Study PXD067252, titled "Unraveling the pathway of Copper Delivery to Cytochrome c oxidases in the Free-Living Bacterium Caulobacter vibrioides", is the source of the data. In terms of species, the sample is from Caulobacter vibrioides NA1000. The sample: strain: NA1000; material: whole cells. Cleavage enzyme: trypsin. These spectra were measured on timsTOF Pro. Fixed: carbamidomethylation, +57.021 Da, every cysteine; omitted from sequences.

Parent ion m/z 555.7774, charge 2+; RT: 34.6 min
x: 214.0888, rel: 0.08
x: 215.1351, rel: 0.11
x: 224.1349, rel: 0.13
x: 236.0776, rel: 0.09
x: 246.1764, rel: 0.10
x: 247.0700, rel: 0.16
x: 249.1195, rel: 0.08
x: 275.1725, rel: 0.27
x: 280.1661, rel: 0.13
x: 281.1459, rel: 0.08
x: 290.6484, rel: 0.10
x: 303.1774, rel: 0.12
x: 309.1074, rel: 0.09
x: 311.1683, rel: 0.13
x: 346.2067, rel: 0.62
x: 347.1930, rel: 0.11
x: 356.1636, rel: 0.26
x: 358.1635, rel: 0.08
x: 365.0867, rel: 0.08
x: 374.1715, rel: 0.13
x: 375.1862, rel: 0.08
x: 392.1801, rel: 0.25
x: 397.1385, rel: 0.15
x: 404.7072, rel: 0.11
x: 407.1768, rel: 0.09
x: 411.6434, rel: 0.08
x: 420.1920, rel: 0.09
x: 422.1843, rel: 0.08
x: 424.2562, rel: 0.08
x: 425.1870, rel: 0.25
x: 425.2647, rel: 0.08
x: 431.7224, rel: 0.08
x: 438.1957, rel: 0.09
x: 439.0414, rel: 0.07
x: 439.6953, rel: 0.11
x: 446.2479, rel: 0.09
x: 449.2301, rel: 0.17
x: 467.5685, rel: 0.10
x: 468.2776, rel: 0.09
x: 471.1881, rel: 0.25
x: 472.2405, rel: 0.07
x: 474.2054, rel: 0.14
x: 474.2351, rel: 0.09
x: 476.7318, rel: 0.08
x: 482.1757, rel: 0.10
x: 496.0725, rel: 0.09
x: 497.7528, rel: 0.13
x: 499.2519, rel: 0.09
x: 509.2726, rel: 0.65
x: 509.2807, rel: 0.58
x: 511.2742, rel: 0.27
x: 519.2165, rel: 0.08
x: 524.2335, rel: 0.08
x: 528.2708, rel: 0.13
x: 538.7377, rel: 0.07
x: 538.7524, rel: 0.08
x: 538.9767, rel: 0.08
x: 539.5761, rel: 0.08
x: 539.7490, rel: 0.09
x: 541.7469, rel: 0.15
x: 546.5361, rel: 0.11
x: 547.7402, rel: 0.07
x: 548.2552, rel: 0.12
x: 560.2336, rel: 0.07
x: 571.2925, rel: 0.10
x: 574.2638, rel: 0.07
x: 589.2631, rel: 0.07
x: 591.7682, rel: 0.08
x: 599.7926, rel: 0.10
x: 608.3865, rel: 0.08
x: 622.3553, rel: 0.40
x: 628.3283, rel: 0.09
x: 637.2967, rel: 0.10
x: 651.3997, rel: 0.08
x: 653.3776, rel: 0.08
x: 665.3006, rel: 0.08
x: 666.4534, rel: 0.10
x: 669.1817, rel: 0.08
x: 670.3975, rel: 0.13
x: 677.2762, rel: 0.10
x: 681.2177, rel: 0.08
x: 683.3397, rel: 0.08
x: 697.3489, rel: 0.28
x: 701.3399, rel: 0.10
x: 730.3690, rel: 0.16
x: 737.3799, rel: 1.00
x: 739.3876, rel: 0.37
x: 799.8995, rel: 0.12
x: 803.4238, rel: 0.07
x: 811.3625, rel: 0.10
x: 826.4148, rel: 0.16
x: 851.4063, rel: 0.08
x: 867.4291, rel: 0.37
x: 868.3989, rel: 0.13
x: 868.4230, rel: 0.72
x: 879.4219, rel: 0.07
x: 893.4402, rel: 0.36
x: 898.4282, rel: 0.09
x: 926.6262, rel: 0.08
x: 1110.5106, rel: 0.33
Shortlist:
* ELMDLYAAGK - secure
Modifications: none
Chemical formula: C49H79N11O16S
Theoretical neutral mass: 1109.5427 Da
Error: -2.2 ppm
Backbone bonds with an ion: 6 of 9
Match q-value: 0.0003
Precursor neutral mass: 1109.540 Da
Peak annotations:
| m/z | ion |
|---|---|
| 275.17 | y3 |
| 346.21 | y4 |
| 509.27 | y5 |
| 622.36 | y6 |
| 737.38 | y7 |
| 868.42 | y8 |
| 374.17 | b3 |
| 851.41 | y8-17 |
| 356.16 | b3-18 |
| 471.19 | b4-18 |
| 215.14 | a2 |
| 392.18 | int(DLY) |